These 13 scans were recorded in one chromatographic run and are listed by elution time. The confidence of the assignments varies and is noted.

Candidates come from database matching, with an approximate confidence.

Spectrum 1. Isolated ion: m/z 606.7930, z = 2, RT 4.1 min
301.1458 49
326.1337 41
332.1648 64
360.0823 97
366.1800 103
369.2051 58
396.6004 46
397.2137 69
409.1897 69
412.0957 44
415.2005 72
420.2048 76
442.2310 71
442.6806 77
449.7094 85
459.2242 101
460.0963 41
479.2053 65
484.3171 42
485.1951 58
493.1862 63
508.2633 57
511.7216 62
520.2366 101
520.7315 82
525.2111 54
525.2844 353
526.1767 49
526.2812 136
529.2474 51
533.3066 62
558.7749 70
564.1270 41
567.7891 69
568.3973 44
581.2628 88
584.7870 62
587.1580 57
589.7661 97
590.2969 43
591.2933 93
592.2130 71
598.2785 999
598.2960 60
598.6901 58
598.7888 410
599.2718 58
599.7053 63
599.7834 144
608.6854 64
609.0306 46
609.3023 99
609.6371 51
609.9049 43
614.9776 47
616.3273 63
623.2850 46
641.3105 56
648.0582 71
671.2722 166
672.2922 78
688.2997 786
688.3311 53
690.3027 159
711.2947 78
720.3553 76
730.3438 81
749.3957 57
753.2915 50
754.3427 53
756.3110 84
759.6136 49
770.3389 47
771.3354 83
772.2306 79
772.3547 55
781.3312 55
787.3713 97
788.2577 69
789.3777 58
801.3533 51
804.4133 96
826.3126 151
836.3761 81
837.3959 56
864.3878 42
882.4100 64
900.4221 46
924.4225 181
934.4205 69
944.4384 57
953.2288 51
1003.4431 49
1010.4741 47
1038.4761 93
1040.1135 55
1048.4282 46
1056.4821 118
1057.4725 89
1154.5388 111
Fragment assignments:
mz,ion
525.2844,y4
1056.4821,y9
442.2310,b4
688.2997,b6
787.3713,b7
924.4225,b8
1038.4761,b9
409.1897,y3-NH3
508.2633,y4-NH3
623.2850,y5-NH3
520.2366,y9-NH3++
671.2722,b6-NH3
770.3389,b7-NH3
1010.4741,a9
598.2785,p-NH3++
Candidate sequences:
#1 RGEVMDVHNR (prob. 95%)

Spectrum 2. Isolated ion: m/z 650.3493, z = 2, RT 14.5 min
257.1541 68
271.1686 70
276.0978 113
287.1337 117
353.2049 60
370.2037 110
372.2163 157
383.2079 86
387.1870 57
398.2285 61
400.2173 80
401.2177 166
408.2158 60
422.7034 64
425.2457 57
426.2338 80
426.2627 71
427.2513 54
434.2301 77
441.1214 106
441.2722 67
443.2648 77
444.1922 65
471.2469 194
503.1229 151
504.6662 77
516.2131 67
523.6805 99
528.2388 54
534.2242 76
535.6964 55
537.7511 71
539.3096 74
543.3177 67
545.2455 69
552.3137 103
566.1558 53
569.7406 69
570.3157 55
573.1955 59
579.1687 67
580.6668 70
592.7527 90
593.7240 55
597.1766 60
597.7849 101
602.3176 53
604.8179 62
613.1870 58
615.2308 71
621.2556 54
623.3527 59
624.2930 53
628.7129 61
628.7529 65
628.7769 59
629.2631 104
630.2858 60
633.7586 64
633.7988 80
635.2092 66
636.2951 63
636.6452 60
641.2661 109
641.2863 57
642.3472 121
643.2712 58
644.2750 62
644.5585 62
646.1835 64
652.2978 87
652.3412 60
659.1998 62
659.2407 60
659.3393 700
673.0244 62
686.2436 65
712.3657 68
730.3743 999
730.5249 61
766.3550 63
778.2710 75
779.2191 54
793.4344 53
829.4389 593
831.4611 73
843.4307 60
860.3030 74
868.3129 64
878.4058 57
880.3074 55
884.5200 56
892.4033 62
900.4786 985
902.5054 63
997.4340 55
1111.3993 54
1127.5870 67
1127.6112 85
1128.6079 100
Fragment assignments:
mz,ion
602.3176,y6
659.3393,y7
730.3743,y8
829.4389,y9
900.4786,y10
1127.6112,y13
287.1337,b4
400.2173,b5
471.2469,b6
570.3157,b7
712.3657,y8-H2O
552.3137,b7-H2O
623.3527,b8-H2O
372.2163,a5
1128.6079,y13 isotope
Candidate sequences:
#1 TAGGIAVAGTATGPR (prob. 99%)

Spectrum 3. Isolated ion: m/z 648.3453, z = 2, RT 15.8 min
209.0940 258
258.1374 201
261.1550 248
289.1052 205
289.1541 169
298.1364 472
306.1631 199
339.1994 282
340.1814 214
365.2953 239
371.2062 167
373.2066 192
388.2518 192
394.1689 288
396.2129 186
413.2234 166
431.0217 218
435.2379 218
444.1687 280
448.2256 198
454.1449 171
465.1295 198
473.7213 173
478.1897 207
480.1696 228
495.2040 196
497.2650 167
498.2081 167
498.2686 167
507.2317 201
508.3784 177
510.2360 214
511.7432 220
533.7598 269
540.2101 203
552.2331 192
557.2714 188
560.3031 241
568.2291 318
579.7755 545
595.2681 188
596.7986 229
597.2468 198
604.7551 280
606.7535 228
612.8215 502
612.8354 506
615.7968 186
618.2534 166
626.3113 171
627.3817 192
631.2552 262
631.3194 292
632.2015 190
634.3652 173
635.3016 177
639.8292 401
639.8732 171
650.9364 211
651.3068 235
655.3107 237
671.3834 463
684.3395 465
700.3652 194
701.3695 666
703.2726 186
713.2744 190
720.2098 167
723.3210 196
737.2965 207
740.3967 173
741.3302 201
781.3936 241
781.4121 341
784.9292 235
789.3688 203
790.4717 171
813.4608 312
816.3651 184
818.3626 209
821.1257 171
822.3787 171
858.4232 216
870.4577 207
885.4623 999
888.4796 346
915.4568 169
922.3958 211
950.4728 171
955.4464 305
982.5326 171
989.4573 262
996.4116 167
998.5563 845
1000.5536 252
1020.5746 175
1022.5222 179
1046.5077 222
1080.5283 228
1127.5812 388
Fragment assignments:
mz,ion
388.2518,y3
885.4623,y8
998.5563,y9
1127.5812,y10
612.8354,y11++
298.1364,b3
626.3113,b6
781.4121,y7-NH3
639.8292,p-NH3++
Candidate sequences:
#1 APELSQGPQLQK (prob. 90%)

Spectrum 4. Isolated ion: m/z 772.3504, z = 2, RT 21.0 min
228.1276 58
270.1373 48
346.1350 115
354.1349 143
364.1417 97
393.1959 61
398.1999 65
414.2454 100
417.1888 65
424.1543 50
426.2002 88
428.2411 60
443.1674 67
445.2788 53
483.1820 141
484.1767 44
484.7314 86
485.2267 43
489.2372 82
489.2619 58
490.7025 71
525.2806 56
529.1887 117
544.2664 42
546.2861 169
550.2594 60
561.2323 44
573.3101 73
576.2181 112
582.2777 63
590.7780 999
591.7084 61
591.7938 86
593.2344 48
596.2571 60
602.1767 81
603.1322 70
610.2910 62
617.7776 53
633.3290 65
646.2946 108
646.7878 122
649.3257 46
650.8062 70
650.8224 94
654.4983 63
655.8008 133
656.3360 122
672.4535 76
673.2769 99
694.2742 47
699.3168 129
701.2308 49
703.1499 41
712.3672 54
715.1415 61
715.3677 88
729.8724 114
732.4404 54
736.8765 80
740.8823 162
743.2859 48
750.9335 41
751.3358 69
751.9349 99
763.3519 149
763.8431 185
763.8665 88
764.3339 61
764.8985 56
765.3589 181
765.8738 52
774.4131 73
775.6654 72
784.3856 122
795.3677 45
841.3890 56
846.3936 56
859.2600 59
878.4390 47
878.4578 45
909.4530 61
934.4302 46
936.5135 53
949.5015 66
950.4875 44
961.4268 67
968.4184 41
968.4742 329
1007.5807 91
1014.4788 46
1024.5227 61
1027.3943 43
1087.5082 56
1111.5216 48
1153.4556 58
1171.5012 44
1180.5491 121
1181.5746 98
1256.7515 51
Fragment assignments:
mz,ion
546.2861,y4
784.3856,y6
968.4742,y8
484.7314,y8++
1180.5491,y10
590.7780,y10++
364.1417,b3
576.2181,b5
673.2769,b6
646.2946,y11-H2O++
646.7878,y11-NH3++
346.1350,b3-H2O
490.7025,b9-H2O++
763.3519,p-H2O++
763.8431,p-NH3++
Candidate sequences:
#1 FSEPDPSHTLEER (prob. 85%)
#2 another sequence or form (prob. 15%)

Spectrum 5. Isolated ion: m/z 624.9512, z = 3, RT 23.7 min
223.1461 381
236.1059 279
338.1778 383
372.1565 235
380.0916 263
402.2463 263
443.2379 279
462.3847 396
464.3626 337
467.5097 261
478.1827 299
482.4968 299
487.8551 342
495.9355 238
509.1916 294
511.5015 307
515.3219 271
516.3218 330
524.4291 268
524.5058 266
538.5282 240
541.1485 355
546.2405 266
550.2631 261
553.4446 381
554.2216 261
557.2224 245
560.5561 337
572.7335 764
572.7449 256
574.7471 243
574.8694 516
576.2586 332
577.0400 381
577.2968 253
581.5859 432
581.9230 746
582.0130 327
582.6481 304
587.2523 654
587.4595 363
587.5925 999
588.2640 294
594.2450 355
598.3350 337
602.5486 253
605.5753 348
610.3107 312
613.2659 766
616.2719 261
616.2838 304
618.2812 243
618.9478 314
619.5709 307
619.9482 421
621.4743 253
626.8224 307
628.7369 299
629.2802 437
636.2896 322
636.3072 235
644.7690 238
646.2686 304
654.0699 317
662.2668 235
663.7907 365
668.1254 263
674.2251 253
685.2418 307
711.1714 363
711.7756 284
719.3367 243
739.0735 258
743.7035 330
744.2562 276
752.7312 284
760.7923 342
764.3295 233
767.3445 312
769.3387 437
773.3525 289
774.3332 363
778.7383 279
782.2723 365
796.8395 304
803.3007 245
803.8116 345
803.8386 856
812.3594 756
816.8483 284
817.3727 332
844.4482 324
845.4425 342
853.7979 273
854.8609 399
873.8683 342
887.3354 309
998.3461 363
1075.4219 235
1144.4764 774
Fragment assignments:
mz,ion
636.3072,y5
773.3525,y6
1144.4764,y9
572.7449,y9++
629.2802,y10++
587.2523,y14+++
338.1778,b3
616.2838,b5
719.3367,b12++
618.2812,y5-H2O
854.8609,b14-H2O++
618.9478,p-H2O+++
Candidate sequences:
#1 LHSFMLPC(+57.02)NHSLC(+57.02)EK (prob. 90%)

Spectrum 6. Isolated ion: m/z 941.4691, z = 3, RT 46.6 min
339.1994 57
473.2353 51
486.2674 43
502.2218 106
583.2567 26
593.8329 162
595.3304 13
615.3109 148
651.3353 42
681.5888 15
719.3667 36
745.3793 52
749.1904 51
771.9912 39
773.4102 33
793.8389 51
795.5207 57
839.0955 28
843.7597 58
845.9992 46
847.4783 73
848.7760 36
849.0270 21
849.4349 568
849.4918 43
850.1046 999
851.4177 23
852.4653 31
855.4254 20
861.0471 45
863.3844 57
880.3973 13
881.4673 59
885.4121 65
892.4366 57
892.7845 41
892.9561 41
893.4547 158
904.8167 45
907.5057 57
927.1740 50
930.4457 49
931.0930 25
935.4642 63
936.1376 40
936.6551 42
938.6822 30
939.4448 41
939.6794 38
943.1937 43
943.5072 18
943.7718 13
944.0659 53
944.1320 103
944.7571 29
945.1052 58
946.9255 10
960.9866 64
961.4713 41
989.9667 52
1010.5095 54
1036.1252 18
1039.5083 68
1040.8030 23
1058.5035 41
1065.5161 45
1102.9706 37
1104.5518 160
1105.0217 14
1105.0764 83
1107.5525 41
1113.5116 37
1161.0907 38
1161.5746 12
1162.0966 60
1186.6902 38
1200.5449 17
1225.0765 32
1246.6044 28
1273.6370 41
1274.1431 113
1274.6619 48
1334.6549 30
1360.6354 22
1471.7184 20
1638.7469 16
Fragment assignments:
mz,ion
847.4783,y6
593.8329,y9++
651.3353,y10++
892.4366,y14++
960.9866,y15++
1010.5095,y16++
1104.5518,y18++
1161.0907,y19++
1273.6370,y21++
849.4349,y21+++
502.2218,b4
615.3109,b5
1039.5083,b9
885.4121,b8-NH3
1246.6044,b11-H2O
935.4642,p-H2O+++
1274.1431,y21++ isotope
Candidate sequences:
#1 FEPQISTVHPQQEDPNKPYWILR (prob. 90%)

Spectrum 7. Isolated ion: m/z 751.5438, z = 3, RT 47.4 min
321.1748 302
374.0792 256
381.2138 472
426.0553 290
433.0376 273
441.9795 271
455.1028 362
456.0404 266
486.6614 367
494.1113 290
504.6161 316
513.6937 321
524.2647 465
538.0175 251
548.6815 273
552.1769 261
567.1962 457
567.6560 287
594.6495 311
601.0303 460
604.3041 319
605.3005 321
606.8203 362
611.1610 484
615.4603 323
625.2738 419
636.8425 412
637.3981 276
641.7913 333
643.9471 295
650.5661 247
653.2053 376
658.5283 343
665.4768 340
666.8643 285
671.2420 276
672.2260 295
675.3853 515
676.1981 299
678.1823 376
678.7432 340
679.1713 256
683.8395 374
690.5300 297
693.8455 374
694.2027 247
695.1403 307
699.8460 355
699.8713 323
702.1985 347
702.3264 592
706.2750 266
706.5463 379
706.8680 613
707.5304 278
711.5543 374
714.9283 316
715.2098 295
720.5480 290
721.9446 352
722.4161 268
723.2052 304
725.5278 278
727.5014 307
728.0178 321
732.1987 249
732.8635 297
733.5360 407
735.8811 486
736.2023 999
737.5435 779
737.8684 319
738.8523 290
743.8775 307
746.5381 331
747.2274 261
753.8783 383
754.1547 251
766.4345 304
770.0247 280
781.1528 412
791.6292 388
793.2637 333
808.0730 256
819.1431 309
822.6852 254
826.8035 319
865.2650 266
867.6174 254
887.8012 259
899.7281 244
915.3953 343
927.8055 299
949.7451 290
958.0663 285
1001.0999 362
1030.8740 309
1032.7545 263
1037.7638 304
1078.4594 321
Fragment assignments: none made
Candidate sequences: unidentified

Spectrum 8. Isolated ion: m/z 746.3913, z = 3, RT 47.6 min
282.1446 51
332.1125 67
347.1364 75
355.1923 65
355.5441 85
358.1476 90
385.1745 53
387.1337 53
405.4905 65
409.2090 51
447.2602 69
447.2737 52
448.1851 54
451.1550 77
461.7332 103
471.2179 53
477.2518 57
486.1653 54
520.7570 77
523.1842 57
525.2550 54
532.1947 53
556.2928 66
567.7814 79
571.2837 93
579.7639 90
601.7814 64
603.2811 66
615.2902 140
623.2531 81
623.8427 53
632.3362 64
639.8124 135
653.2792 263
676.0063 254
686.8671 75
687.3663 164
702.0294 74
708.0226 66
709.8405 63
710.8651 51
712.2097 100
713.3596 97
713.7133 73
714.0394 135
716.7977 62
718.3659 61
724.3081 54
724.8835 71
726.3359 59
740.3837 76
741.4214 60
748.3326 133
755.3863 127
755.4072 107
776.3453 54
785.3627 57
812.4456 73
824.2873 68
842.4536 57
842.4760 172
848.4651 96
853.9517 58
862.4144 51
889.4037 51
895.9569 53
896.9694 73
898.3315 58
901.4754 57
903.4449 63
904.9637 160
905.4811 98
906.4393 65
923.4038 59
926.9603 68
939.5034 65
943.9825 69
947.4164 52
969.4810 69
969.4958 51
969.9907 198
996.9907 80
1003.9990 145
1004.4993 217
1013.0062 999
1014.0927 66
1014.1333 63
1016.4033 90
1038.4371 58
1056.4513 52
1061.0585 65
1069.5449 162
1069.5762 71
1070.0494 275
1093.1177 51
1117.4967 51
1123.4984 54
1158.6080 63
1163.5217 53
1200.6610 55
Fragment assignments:
mz,ion
632.3362,y5
842.4760,y7
1200.6610,y10
686.8671,y12++
755.4072,y13++
904.9637,y16++
969.4958,y17++
1013.0062,y18++
1069.5449,y19++
615.2902,b6
895.9569,y16-H2O++
1003.9990,y18-H2O++
1004.4993,y18-NH3++
1061.0585,y19-NH3++
943.9825,b18-H2O++
740.3837,p-H2O+++
355.1923,int(EKP)
1070.0494,y19++ isotope
Candidate sequences:
#1 VLSEDAIHTATEKPLGELWK (prob. 99%)

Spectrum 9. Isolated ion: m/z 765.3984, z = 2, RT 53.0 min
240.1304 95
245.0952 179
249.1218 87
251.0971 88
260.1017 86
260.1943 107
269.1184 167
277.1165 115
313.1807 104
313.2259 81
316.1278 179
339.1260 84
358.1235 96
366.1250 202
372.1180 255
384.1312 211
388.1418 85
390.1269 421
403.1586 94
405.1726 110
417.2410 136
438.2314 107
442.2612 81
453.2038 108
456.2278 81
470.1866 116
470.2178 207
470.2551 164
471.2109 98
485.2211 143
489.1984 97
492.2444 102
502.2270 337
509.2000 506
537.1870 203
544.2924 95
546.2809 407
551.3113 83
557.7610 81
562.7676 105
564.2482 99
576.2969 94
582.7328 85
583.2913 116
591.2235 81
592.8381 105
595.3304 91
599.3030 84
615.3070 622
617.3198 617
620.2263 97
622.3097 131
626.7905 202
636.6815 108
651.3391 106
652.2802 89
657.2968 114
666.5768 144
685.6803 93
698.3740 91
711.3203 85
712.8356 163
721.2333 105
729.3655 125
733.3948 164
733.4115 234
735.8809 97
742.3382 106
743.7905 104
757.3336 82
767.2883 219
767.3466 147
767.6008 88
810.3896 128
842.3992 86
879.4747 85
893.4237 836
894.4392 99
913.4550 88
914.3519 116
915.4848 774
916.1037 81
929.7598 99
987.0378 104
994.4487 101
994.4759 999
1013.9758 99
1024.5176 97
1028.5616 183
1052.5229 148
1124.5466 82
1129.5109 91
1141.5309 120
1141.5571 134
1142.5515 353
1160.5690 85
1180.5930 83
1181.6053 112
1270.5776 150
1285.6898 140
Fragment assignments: none made
Candidate sequences: unknown

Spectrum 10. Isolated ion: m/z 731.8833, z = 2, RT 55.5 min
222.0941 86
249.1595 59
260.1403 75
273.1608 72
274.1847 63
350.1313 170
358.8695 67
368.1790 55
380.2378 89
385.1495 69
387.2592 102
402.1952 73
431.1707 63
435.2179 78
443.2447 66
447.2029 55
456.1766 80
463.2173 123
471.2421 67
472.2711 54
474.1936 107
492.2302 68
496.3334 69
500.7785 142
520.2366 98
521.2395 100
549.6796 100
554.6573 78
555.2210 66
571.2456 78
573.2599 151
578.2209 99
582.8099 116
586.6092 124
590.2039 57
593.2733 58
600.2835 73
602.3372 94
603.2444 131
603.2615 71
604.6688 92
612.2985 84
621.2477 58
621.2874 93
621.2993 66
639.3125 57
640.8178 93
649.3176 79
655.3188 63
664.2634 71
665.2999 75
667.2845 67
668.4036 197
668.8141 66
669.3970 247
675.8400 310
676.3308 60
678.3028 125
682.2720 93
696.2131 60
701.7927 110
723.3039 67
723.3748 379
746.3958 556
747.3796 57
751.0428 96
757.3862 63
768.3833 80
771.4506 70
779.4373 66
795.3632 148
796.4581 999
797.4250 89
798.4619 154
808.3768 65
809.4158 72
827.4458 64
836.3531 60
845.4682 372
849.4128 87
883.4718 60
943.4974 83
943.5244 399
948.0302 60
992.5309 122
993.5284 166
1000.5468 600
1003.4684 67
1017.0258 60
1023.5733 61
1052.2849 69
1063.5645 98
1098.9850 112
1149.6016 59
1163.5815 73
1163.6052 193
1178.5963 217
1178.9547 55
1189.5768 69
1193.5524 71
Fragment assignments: none made
Candidate sequences: no confident match

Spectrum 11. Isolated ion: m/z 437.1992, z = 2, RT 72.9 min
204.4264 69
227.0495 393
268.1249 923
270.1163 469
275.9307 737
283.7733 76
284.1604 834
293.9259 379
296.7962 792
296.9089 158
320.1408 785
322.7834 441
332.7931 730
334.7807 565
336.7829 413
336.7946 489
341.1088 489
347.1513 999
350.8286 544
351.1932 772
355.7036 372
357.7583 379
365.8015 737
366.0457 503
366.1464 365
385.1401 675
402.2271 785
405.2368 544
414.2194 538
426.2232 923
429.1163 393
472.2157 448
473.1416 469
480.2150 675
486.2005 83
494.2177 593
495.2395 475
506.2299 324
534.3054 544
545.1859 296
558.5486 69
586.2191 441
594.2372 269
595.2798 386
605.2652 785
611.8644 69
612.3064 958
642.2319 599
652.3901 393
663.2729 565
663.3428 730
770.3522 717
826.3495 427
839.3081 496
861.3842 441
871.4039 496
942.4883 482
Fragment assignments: none made
Candidate sequences: no reliable match

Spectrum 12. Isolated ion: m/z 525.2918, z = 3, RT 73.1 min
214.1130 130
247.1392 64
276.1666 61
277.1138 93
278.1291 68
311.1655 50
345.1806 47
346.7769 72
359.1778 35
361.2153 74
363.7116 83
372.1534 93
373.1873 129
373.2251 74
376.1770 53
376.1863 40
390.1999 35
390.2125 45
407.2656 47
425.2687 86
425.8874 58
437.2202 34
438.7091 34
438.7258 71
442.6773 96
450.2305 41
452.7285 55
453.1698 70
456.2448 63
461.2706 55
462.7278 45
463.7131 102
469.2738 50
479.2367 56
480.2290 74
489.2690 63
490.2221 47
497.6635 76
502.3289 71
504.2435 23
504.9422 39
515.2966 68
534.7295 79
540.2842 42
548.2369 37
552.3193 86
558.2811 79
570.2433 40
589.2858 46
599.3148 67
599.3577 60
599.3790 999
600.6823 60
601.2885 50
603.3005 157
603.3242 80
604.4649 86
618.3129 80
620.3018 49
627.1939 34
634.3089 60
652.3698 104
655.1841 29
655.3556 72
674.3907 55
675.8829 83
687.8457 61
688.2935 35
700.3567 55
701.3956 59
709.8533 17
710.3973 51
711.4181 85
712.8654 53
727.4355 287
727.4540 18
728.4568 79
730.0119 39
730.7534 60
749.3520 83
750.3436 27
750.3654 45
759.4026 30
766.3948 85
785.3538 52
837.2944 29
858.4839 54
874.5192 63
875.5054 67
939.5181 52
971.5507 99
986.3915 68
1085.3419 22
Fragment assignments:
mz,ion
276.1666,y2
502.3289,y4
599.3790,y5
727.4540,y6
874.5192,y7
971.5507,y8
247.1392,b2
376.1863,b3
489.2690,b4
603.3242,b5
700.3567,b6
655.3556,y11-H2O++
461.2706,a4
373.1873,int(PFQ)
390.1999,int(FEI)
504.2435,int(FEIN)
Candidate sequences:
#1 VFEINPFQPLITR (prob. 99%)

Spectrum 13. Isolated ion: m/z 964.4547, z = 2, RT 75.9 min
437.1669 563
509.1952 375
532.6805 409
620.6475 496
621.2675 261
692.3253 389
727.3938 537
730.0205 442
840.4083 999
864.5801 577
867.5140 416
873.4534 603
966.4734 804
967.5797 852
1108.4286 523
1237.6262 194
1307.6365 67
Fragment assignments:
mz,ion
873.4534,y8
1307.6365,y12
437.1669,b4
692.3253,b7
727.3938,y7-NH3
Candidate sequences:
#1 SYEGALASFEEEIAQVGK (prob. 60%)
#2 another sequence or form (prob. 40%)

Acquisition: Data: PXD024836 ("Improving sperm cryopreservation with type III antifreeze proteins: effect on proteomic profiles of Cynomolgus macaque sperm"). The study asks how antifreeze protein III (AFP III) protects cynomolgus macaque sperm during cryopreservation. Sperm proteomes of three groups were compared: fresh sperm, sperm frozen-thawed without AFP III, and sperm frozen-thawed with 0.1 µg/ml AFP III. The sample: organism: Macaca fascicularis; material: sperm. Enzyme: trypsin. Source instrument: timsTOF Pro.